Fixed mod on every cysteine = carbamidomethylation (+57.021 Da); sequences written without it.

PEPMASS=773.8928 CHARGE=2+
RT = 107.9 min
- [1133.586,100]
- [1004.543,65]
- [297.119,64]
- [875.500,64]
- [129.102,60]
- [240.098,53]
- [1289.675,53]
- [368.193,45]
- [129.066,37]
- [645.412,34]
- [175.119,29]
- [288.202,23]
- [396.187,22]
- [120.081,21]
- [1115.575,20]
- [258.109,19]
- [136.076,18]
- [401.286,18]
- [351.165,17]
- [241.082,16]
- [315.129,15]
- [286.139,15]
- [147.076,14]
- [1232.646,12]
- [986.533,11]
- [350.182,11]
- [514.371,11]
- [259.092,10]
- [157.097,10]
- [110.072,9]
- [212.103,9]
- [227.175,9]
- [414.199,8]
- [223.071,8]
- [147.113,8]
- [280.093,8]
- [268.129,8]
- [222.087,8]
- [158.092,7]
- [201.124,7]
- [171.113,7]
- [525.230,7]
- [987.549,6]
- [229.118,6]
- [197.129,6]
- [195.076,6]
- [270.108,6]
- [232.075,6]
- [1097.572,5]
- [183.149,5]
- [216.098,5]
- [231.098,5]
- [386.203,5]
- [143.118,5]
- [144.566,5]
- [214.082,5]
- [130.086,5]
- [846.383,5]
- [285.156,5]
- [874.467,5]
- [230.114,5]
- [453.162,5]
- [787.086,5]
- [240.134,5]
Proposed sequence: EQGVEETEMLLLR, secure, 99%
PTMs: none; Molecular formula: C65H111N17O24S; Explained intensity: 72%; Bonds covered: 10 of 12; Order not fixed by the main ion series: E1-Q2, T7-E8
Matched peaks: 1133.586: y(9); 1004.543: y(8); 297.119: b(3)-H2O; 875.500: y(7); 129.102: GV-CO internal; 240.098: b(2)-H2O; 1289.675: y(11); 645.412: y(5); 175.119: y(1); 288.202: y(2); 396.187: b(4)-H2O; 1115.575: y(9)-H2O; 258.109: b(2); 401.286: y(3); 241.082: b(2)-NH3; 315.129: b(3); 286.139: GVE internal; 1232.646: y(10); 986.533: y(8)-H2O; 514.371: y(4); 259.092: EE internal; 157.097: GV internal; 227.175: LL internal; 414.199: b(4); 268.129: GVE-H2O internal; 158.092: y(1)-NH3; 201.124: VE-CO internal; 525.230: b(5)-H2O; 229.118: VE internal; 231.098: ET internal; 386.203: a(4); 285.156: QGV internal; 230.114: a(2)

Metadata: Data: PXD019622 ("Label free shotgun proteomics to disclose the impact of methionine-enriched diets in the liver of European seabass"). Derived from Dicentrarchus labrax. Conditions of this sample: material: liver; time: 85 days of feeding. Digestion enzyme: trypsin. What were the spectra measured on? Q Exactive.